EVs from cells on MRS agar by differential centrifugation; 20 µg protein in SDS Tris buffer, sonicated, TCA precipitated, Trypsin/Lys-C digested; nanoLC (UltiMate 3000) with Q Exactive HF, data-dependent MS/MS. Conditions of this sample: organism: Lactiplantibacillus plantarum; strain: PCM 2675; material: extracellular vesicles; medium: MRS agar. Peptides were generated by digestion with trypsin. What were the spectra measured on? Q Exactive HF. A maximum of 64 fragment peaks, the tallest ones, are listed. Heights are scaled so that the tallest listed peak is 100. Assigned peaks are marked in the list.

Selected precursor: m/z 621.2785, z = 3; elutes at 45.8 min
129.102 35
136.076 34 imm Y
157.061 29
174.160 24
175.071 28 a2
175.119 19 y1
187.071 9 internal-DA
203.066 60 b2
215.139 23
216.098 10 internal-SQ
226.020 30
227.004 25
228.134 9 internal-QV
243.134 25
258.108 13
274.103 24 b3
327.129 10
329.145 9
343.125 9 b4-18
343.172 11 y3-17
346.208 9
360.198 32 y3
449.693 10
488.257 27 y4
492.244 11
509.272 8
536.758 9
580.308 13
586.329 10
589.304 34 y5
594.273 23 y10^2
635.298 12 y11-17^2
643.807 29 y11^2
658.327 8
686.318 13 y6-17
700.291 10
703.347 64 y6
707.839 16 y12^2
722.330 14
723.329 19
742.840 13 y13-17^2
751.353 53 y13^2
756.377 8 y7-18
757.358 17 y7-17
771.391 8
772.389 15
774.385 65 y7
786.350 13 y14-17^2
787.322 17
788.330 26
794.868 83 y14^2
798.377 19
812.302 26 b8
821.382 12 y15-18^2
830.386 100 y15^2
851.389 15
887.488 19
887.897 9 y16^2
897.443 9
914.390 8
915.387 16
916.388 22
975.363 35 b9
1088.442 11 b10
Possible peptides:
- SDASSQVDYLANTQGQR plus a sodium ion in place of a proton (+21.982 Da), site not determined - fairly confident
Observed mass: 1860.814 Da